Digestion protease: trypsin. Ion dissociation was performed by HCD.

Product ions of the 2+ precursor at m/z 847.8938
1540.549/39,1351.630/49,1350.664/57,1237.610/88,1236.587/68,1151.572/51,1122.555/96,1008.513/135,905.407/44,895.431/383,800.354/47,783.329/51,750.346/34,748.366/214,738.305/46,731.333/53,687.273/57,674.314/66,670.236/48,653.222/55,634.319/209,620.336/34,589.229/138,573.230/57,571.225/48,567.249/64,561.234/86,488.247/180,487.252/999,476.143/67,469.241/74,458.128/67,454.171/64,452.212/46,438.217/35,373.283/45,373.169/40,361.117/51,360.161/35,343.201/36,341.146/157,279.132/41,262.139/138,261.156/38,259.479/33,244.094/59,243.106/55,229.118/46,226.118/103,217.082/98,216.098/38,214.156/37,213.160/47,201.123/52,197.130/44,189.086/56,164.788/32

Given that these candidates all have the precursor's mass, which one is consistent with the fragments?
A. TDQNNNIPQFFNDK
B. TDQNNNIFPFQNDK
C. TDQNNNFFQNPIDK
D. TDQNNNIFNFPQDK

The answer is D. The b and y ions that match come to 10 for A, 11 for B, 8 for C and 13 for D.

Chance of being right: 99%
Fragment assignments: 262.139 y_2+ | 487.252 y_4+ | 634.319 y_5+ | 748.366 y_6+ | 895.431 y_7+ | 1008.513 y_8+ | 1122.555 y_9+ | 1236.587 y_10+ | 1350.664 y_11+ | 217.082 b_2+ | 573.230 b_5+ | 687.273 b_6+ | 800.354 b_7+ | 373.169 y_3-NH3+ | 469.241 y_4-H2O+ | 731.333 y_6-NH3+ | 670.236 b_6-NH3+ | 783.329 b_7-NH3+ | 189.086 a_2+ | 216.098 int(DQ-CO) | 226.118 int(PQ) | 244.094 int(DQ) | 341.146 int(PQD)